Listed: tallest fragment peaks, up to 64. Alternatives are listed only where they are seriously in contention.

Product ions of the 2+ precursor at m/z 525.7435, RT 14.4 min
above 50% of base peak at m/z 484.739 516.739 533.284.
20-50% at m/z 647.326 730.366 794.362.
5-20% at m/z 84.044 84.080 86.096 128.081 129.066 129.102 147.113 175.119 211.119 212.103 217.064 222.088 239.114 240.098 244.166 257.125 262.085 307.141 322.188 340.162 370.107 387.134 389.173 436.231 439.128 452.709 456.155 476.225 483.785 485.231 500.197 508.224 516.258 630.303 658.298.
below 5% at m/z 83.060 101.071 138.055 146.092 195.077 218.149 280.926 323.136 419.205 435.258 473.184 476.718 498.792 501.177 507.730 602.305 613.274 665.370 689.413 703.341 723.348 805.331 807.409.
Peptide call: QQM[+15.9949]NPNFR
Assignment confidence: 0.99
Close rivals: none close
Mods: oxidation on M3; Elemental formula: C43H67N15O14S; Monoisotopic mass: 1049.4713 Da; Mass error: +1.1 ppm; Share of listed intensity explained: 58%; Protein match: DNA-directed RNA polymerase subunit beta'' (rpoC2, D5MAK5); Species: Pisum sativum; Order taken from the database: none
Peak identities: 84.044 [imm(Q-17)], 101.071 [a1], 175.119 [y1], 212.103 [int NP], 239.114 [b2-18], 240.098 [b2-17], 257.125 [b2], 262.085 [int M[+15.9949]N], 322.188 [y2], 340.162 [b3-64], 387.134 [b3-17], 389.173 [y6-17^2], 419.205 [y3-17], 436.231 [y3], 473.184 [int M[+15.9949]NPN], 500.197 [b4-18], 501.177 [b4-17], 516.258 [y4-17], 516.739 [precursor-18^2], 533.284 [y4], 630.303 [y5-17], 647.326 [y5], 730.366 [y6-64], 794.362 [y6]

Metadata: Taxonomy: Lathyrus oleraceus. Sample conditions: material: chloroplast membrane fraction; extract: sucrose gradient membrane fraction, in-gel tryptic digest. Proteolysis: trypsin. Mass spectrometer used: Orbitrap Eclipse.